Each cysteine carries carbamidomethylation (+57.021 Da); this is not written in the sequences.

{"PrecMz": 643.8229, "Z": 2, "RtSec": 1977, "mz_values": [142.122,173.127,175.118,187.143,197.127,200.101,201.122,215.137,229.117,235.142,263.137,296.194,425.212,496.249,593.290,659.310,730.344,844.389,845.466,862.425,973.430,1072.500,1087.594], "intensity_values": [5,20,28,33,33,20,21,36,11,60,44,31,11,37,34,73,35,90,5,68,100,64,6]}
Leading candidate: LTVENAYAYSR, confident, 99%
Modified residues: none; Elemental formula: C57H87N15O19; Monoisotopic mass: 1285.6303 Da; Mass error: +0.8 ppm; Matched intensity: 80%; Order not fixed by the main ion series: L1-T2, Y9-S10
Assignments: 175.118 y(1), 425.212 y(3), 496.249 y(4), 659.310 y(5), 730.344 y(6), 844.389 y(7), 973.430 y(8), 1072.500 y(9), 215.137 b(2), 862.425 b(8), 197.127 b(2)-H2O, 296.194 b(3)-H2O, 187.143 a(2), 173.127 internal TV-CO, 201.122 internal TV, 229.117 internal VE

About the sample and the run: Experimental condition: organism: Homo sapiens; material: dental calculus (archaeological); extract: SP3 protein extraction, trypsin digest. Cleavage enzyme: trypsin. Note that the instrument was Q Exactive.